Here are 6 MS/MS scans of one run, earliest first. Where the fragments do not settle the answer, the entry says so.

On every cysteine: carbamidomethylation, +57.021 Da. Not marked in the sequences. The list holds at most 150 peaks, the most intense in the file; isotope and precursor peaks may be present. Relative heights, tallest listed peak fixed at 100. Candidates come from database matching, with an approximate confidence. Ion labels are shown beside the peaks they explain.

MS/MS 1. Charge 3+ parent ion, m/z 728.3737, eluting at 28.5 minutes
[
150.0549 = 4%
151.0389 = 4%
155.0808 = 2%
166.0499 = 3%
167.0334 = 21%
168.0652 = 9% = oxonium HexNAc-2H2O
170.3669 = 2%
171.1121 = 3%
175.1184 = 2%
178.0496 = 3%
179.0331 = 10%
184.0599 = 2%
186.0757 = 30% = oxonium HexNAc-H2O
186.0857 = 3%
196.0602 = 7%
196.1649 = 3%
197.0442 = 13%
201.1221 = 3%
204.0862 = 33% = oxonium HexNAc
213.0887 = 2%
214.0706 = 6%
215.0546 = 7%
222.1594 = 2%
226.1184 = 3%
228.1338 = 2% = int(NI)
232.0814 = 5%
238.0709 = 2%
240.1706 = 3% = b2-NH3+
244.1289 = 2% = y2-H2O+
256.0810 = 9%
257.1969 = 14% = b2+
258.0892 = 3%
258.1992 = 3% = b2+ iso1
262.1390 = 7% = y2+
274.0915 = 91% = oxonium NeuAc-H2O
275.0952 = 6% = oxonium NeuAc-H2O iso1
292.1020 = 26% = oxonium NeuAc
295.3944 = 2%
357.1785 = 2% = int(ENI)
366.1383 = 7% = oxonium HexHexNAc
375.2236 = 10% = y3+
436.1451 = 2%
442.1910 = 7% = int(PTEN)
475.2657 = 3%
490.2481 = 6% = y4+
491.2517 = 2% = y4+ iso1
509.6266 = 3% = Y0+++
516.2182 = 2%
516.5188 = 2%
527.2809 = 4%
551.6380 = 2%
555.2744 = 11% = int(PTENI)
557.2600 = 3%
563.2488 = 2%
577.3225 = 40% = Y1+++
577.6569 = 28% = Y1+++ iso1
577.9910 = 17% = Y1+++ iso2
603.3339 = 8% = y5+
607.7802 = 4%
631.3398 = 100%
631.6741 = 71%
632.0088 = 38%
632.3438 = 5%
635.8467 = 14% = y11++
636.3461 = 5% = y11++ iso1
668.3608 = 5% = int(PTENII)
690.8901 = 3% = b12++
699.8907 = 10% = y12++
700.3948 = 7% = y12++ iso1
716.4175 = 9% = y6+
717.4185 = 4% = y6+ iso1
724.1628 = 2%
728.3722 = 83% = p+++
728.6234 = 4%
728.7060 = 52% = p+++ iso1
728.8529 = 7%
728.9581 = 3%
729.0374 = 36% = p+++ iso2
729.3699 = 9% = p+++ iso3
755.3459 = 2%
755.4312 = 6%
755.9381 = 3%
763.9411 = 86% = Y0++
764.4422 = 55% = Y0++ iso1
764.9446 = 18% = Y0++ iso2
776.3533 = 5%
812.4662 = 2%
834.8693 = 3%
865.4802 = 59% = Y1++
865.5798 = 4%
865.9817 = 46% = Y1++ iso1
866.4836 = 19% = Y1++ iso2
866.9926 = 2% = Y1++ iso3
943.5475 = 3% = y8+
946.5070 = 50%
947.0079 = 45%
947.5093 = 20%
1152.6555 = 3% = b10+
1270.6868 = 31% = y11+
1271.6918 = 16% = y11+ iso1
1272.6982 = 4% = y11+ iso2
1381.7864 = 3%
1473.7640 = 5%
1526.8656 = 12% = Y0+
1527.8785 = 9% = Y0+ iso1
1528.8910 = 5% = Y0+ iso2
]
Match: KKPT[Glycan:O-HexNAc1Hex1NeuAc1]ENIIIDLDK
Reliability: highly likely

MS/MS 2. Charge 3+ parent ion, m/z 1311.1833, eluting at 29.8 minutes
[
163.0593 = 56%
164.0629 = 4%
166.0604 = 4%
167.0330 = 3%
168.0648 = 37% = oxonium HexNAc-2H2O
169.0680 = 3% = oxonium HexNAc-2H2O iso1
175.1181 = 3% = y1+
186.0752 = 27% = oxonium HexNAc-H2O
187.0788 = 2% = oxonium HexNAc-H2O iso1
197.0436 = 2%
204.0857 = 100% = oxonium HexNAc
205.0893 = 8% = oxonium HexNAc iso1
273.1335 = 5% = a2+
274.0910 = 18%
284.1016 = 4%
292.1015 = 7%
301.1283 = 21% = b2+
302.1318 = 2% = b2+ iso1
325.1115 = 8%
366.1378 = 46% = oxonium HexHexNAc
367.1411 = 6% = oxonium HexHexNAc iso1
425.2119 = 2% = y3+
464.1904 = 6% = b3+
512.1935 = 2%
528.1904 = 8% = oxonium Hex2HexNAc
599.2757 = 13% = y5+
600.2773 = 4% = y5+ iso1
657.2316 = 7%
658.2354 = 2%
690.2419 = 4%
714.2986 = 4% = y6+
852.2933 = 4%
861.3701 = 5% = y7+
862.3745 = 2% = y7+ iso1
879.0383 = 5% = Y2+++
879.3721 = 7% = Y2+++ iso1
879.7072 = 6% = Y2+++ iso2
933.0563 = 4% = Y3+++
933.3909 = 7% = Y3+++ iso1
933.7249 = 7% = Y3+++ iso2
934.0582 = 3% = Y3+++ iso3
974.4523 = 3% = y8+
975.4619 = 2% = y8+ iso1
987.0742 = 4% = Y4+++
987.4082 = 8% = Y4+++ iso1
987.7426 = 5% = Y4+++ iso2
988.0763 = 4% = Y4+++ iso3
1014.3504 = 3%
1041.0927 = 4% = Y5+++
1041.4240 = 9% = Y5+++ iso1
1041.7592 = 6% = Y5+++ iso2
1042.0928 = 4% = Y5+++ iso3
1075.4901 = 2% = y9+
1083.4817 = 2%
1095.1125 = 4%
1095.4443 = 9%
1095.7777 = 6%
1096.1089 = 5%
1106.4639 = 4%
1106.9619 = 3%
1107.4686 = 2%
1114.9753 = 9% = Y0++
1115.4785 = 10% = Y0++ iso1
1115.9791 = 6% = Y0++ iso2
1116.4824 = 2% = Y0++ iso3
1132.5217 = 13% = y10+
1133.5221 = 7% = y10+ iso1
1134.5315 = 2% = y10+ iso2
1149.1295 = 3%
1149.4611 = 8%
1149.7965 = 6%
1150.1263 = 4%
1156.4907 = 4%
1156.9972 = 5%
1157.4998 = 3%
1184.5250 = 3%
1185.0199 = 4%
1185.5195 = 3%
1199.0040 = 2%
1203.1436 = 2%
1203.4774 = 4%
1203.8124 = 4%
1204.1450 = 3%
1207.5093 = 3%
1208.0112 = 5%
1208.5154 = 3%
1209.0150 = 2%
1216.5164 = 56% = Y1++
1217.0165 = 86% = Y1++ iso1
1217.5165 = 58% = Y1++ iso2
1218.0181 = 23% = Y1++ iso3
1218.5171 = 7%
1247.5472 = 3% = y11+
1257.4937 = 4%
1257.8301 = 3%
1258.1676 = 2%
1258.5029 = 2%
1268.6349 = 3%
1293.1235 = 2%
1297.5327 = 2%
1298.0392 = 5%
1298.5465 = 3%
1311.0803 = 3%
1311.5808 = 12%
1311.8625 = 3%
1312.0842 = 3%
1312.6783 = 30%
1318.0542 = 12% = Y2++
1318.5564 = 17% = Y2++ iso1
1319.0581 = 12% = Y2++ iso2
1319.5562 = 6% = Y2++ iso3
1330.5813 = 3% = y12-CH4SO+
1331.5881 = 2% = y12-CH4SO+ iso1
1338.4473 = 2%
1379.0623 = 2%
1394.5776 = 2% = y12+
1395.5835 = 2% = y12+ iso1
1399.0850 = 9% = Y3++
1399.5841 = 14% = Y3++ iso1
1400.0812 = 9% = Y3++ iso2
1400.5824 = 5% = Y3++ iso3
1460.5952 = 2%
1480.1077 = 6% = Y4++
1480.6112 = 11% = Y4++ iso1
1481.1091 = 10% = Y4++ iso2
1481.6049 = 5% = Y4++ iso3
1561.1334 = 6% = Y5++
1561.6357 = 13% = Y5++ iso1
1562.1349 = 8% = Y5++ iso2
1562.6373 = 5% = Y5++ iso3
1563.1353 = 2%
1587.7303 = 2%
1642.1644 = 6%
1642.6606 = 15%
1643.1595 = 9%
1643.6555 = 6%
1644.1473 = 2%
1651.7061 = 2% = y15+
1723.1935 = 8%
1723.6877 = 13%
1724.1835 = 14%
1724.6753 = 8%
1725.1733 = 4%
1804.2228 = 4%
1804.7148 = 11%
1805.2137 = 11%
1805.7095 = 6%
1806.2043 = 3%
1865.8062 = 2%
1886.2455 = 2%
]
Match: YHYNGSLM[Oxidation]DGTLFDSSYSR carrying about 1703 Da of N-glycan of unsettled composition
Reliability: highly likely

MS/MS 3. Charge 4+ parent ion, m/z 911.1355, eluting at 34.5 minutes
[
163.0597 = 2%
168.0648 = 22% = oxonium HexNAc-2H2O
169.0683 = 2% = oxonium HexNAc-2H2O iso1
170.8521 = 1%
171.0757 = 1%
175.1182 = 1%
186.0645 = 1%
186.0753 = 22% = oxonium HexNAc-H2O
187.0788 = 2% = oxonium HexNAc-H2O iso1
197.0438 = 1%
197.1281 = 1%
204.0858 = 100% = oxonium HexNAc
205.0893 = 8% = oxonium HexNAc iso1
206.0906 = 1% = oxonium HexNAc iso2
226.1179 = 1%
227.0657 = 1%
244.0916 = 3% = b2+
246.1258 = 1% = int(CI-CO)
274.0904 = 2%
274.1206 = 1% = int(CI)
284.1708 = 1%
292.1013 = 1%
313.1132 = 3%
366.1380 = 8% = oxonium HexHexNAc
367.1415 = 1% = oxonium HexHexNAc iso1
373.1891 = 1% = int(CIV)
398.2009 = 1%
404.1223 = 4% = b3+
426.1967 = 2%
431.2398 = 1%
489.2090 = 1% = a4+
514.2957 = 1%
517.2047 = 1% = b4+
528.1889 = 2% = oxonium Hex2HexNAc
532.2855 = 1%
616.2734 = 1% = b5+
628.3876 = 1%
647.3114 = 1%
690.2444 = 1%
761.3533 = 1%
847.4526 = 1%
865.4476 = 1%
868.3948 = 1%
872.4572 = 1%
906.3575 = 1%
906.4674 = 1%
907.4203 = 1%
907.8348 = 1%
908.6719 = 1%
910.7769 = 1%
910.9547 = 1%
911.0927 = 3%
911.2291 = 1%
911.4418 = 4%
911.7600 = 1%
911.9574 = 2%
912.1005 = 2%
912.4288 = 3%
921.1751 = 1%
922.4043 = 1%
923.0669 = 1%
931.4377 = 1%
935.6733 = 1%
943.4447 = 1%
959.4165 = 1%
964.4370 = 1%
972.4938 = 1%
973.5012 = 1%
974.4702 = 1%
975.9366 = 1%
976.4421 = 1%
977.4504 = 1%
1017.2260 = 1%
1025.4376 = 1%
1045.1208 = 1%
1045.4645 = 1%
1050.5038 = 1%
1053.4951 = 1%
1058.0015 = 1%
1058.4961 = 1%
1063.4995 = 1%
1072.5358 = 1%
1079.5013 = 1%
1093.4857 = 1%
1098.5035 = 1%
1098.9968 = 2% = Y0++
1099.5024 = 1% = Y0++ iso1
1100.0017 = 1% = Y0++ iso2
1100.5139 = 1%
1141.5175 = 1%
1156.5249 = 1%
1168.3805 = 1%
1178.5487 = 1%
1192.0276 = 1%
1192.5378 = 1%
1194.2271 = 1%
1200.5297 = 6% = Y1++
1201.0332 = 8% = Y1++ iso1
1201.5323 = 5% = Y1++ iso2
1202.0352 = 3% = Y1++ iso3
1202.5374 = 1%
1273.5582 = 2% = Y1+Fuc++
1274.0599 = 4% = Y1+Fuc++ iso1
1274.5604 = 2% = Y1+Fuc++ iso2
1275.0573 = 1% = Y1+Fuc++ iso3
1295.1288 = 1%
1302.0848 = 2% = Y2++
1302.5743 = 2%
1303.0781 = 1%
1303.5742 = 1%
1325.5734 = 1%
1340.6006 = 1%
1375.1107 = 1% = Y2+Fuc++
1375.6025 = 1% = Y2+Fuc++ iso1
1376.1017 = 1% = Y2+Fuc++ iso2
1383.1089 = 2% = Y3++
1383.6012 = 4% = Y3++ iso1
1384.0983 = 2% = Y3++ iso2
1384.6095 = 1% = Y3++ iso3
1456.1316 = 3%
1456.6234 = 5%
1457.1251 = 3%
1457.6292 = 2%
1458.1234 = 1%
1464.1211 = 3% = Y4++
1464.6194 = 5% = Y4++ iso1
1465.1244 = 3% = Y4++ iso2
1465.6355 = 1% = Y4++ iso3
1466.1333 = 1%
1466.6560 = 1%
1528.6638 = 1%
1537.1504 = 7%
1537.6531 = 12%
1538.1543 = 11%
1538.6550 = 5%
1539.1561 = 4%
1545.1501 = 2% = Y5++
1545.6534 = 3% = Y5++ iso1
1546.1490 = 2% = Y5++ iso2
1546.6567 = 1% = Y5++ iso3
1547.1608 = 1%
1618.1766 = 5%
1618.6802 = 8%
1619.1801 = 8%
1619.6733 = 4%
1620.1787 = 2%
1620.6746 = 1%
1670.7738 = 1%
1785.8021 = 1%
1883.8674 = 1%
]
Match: DQCIVDDITYNVN[Glycan:HexNAc4Hex3Fuc1]DTFHK
Reliability: highly likely

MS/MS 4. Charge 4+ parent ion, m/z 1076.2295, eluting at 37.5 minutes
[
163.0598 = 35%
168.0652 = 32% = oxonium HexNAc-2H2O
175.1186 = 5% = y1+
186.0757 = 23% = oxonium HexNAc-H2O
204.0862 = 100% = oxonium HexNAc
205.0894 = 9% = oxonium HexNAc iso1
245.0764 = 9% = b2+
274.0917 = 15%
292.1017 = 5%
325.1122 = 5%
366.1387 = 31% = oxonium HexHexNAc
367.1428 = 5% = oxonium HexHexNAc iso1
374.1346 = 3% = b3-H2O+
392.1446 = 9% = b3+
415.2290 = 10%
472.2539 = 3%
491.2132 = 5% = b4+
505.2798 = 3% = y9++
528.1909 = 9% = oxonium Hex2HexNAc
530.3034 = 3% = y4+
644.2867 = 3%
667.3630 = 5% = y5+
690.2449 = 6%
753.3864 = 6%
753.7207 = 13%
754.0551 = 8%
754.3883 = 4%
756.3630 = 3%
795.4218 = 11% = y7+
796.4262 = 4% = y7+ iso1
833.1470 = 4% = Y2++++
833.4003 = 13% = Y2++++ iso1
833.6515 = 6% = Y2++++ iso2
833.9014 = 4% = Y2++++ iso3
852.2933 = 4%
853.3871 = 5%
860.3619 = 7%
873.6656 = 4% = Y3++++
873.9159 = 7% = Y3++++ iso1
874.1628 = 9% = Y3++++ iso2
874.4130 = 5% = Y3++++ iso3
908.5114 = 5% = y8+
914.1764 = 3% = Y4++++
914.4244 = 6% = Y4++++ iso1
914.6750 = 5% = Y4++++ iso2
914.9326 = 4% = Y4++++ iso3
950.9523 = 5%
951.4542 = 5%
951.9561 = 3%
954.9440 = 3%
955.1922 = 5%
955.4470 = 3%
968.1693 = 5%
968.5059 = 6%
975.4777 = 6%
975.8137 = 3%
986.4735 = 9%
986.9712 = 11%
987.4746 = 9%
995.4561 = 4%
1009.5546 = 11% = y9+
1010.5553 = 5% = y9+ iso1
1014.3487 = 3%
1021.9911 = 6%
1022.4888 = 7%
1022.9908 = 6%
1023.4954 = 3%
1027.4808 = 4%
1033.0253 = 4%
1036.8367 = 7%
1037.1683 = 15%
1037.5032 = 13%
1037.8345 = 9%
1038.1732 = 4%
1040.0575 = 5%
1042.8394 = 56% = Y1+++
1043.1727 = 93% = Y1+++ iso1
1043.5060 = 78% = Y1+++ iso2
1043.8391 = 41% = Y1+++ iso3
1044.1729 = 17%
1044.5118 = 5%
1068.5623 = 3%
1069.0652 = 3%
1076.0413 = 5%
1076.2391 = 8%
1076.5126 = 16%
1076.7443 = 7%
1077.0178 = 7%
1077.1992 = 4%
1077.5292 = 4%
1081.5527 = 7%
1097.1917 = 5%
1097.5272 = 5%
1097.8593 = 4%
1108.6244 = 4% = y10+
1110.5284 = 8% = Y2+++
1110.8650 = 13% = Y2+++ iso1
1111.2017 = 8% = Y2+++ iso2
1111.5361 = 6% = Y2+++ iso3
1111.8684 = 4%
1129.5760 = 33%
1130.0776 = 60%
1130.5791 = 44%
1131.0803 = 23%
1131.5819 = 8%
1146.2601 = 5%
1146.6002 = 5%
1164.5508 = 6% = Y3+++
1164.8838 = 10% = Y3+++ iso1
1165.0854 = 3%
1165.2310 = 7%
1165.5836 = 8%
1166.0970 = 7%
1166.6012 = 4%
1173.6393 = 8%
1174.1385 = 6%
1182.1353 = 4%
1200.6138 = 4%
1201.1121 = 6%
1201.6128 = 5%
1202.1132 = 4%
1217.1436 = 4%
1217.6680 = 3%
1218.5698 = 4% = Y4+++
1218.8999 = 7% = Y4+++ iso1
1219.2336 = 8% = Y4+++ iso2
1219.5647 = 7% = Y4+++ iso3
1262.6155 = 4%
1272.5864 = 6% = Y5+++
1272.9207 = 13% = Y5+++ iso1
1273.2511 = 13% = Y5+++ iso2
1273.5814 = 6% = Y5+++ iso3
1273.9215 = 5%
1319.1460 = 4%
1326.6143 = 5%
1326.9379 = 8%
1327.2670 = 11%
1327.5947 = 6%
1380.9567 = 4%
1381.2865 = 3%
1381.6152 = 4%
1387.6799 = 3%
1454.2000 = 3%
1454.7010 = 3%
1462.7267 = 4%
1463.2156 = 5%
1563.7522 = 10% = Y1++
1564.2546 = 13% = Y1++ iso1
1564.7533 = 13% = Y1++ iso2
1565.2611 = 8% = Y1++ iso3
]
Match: EDFVLTAAHCWGSNINVTLGAHNIQR carrying about 1378 Da of N-glycan of unsettled composition
Reliability: highly likely

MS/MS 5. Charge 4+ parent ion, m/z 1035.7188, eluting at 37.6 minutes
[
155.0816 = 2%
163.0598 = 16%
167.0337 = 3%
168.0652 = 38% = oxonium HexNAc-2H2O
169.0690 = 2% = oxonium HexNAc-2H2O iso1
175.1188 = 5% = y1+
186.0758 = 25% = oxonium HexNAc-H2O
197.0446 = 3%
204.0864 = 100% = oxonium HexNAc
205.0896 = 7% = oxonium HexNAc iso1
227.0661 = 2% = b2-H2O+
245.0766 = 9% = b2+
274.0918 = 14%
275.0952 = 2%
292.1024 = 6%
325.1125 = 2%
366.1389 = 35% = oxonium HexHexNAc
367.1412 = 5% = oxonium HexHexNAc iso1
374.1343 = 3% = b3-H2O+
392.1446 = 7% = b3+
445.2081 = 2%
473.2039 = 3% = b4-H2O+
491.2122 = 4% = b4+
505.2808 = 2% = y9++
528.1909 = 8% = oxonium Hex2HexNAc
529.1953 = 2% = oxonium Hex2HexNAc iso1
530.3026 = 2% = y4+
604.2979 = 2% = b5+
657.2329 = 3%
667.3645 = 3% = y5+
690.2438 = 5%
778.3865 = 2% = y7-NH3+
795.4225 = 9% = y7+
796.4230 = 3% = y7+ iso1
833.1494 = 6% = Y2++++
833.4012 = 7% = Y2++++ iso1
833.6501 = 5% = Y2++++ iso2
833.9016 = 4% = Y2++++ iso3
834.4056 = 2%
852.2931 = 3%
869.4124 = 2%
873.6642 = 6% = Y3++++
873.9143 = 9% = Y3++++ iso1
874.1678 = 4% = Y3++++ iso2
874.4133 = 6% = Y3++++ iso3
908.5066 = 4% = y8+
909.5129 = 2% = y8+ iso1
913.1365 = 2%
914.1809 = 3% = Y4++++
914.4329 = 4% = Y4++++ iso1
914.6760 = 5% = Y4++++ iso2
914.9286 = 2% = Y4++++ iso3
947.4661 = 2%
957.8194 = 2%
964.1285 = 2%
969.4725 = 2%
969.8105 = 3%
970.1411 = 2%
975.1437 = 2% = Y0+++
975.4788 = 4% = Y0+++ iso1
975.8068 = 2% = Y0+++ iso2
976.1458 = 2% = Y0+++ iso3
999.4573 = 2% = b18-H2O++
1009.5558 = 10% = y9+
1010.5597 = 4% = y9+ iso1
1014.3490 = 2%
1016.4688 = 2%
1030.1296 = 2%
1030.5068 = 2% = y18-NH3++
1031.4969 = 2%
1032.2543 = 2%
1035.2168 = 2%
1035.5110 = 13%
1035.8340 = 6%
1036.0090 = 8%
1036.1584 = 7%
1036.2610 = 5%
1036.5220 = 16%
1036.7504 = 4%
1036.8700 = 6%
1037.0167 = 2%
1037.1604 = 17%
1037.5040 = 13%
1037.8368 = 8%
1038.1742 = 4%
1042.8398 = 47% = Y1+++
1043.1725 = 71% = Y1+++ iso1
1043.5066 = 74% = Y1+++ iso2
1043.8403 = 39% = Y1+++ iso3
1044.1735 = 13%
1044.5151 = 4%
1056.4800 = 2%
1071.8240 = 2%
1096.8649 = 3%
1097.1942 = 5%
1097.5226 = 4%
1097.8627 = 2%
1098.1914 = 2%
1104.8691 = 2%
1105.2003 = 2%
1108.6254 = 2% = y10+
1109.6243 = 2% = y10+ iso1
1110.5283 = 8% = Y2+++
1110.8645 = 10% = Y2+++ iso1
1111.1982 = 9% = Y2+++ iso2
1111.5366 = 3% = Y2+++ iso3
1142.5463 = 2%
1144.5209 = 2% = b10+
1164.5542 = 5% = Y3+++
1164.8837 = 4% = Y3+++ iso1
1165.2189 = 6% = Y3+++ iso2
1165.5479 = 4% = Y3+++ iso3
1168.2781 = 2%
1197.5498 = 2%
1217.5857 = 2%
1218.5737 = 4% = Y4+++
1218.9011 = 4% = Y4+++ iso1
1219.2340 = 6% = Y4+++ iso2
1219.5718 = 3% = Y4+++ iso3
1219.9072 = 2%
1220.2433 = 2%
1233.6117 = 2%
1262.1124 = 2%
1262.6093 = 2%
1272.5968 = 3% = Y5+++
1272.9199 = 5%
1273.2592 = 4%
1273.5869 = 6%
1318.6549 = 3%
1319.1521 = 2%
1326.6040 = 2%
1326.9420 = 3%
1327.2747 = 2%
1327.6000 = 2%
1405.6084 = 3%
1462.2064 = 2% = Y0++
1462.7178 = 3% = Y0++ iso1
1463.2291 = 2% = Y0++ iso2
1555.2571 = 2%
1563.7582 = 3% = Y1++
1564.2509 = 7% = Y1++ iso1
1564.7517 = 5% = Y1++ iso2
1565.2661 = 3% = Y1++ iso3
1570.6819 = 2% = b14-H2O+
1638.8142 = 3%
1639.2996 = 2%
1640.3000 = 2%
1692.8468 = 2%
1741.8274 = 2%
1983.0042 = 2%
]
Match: EDFVLTAAHCWGSNINVTLGAHNIQR plus an N-glycan near 1216 Da; its composition is open
Reliability: highly likely

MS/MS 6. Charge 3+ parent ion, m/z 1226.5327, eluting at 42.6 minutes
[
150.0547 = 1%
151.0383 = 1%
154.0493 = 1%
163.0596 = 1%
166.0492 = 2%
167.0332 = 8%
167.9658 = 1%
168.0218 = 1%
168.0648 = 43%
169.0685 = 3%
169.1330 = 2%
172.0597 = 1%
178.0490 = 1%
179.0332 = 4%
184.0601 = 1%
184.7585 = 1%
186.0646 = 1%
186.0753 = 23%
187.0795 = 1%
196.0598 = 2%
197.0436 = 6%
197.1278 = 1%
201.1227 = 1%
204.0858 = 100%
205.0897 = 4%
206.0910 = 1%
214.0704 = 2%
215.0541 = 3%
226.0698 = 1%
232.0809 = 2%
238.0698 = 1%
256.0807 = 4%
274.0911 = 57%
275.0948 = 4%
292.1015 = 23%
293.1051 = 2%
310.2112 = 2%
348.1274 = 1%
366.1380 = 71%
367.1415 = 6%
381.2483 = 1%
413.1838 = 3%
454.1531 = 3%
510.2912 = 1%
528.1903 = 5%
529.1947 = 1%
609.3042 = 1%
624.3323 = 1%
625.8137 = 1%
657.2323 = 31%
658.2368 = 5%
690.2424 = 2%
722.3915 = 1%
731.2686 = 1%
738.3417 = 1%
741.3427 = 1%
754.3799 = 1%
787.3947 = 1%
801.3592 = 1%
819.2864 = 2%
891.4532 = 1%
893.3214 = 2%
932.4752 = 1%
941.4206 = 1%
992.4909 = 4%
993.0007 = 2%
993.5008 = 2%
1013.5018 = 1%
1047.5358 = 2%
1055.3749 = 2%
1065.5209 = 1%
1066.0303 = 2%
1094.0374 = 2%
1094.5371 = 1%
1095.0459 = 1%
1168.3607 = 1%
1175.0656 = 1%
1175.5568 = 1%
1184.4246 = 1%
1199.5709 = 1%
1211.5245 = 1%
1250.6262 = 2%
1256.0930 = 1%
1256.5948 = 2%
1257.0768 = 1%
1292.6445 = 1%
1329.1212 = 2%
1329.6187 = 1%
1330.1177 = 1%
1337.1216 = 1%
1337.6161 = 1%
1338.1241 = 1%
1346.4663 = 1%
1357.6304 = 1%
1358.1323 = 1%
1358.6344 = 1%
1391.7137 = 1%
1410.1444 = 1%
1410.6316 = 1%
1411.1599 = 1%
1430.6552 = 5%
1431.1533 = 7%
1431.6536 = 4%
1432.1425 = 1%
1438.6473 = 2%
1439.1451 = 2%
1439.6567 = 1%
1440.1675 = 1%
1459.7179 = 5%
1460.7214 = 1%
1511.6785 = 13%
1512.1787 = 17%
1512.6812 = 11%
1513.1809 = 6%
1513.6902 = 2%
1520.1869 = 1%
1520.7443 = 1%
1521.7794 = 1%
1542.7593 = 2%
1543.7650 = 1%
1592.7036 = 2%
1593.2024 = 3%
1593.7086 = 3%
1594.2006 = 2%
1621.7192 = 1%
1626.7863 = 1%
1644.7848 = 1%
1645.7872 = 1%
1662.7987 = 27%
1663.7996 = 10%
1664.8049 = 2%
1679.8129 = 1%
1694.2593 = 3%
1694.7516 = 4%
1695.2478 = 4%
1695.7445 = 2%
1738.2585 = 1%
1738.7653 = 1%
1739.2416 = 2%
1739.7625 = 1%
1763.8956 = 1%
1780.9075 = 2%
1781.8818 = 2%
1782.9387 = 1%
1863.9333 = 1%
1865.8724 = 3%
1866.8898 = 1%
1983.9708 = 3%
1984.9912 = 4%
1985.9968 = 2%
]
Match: unassigned

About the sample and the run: Proteins were proteolysed with trypsin. Fragmentation used: HCD.